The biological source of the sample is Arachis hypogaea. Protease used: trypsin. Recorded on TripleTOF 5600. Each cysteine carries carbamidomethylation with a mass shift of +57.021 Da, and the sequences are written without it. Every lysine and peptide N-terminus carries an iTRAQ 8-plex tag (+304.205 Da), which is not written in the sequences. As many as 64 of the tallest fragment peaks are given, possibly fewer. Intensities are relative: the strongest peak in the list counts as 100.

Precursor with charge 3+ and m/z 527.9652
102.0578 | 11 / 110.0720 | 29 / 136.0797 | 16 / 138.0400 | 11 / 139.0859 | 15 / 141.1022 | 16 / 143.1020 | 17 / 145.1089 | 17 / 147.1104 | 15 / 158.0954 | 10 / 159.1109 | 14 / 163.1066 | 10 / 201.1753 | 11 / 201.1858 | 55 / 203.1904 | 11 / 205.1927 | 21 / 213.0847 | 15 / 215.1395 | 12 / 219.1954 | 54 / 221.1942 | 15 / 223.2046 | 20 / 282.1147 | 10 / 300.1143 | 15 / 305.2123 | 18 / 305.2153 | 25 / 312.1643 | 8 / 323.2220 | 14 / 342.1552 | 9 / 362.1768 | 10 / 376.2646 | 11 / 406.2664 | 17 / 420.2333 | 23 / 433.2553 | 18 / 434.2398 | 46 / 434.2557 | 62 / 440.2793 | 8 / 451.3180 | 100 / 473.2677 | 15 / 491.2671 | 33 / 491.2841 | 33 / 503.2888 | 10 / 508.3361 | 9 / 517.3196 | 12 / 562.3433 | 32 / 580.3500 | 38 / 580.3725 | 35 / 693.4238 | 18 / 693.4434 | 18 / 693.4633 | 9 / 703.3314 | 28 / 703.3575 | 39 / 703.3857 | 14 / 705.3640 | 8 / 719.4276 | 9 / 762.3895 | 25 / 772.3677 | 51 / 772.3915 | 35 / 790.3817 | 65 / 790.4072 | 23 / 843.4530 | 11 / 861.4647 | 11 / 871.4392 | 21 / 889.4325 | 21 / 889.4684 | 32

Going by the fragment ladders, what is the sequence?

For the precursor at m/z 527.9652 in charge state 3+, the neutral mass is 1580.874 Da.

y series, read from the C-terminus, starting from water plus a proton (19.018):
y1 451.3180: +432.3002 = K(+304.21)
y2 580.3500: +129.0320 = E
y3 693.4434: +113.0934 = L/I
Step from the last y ion to MH+: 888.44 = an unassigned stretch

b series | from N-terminus | start H+ (1.007):
b1 434.2557: +433.2484 = E with the terminal +304.21
b2 491.2841: +57.0284 = G
b4 703.3575: +212.0734 = a mass that would fit D + P
b5 790.3817: +87.0242 = S
b6 889.4684: +99.0867 = V
End of the b ladder to MH+ - H2O: 674.40 = an unassigned stretch

Combined: EG<212.0734>SVLEK. These steps give only the mass of each gap. Leu and Ile weigh the same, so both are written L.

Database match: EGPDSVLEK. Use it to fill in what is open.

212.0734: PD, 212.080 by calculation
Calculated mass 1580.887 Da; observed 1580.874 Da.

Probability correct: 99%
Ions assigned:
whole tag 305.2123
a1 406.2664
b1 434.2557
y5(2+) 440.2793
y1 451.3180
b2-H2O 473.2677
b2 491.2841
y2-H2O 562.3433
y2 580.3500
y3 693.4434
b4 703.3575
a5 762.3895
b5-H2O 772.3677
b5 790.3817
a6 861.4647
b6-H2O 871.4392
b6 889.4684